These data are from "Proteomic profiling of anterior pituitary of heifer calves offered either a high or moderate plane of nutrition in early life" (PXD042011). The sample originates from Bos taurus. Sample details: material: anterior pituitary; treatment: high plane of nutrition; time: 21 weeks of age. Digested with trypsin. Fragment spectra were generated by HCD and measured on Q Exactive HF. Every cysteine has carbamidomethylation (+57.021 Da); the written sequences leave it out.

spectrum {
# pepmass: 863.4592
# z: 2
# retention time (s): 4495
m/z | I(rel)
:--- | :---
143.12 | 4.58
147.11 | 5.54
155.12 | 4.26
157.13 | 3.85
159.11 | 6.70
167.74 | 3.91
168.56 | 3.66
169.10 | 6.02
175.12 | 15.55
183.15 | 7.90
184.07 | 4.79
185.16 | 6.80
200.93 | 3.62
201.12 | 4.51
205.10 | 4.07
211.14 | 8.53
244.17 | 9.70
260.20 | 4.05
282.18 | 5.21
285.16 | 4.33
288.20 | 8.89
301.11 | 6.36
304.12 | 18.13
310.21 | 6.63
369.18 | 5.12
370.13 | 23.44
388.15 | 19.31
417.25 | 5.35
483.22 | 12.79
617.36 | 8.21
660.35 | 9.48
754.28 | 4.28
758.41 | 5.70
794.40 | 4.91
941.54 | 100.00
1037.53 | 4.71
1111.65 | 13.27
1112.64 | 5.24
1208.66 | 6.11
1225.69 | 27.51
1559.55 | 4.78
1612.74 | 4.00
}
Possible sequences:
- DANSINGIPNITVEIR	99%
Mods: none | Molecular formula: C73H124N22O26 | Monoisotopic mass: 1724.9057 Da | Precursor mass error: -1.1 ppm | Matched intensity: 65% | Backbone bonds with an ion: 9 of 15 | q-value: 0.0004 | Observed mass: 1724.904 Da | Order not shown by the fragments: D1-N3, G7-I8, P9-I11, T12-V13
Labelled peaks:
y1	175.12
y2	288.20
y3	417.25
y5	617.36
y8	941.54
y10	1111.65
y11	1225.69
b3	301.11
b4	388.15
y11-NH3	1208.66
b4-H2O	370.13
b5-H2O	483.22
internal IP-CO	183.15
internal SI	201.12
internal IP	211.14
internal ING	285.16